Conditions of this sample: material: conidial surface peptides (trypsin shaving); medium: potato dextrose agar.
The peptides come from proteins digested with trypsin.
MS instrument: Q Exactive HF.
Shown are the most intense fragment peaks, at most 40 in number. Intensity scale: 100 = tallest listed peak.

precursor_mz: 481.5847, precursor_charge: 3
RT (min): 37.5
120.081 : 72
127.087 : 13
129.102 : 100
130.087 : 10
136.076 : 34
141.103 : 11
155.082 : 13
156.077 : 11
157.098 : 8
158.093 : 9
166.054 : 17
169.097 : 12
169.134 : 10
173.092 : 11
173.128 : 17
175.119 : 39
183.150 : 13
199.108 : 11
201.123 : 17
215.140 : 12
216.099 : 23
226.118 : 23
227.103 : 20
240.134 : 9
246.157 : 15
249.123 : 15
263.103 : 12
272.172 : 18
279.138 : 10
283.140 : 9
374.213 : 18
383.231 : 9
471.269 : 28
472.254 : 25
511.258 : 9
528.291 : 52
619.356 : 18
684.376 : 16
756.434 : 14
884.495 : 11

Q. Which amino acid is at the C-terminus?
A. It is arginine (R).

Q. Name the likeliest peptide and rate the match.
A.
1) APLYNEAGVGPQAR [0.99]

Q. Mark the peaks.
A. y1 (175.119); y2 (246.157); y3 (374.213); y4 (471.269); y5 (528.291); y7 (684.376); b2 (169.097); y1-NH3 (158.093); y5-NH3 (511.258); a2 (141.103); GPQ internal (283.140); immonium Y (136.076)

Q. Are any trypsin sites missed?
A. No missed sites.

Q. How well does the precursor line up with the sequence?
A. The computed m/z is 481.5844; the error is therefore +0.6 ppm.

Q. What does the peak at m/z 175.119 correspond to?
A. m/z 175.119 is identified as y1, representing the last residue (R), charge 1+.

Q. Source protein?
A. Uncharacterized protein (ALT_2405, A0AAN4PE96, Aspergillus lentulus), residues 111 to 124 (other genes whose proteins hold it: 1).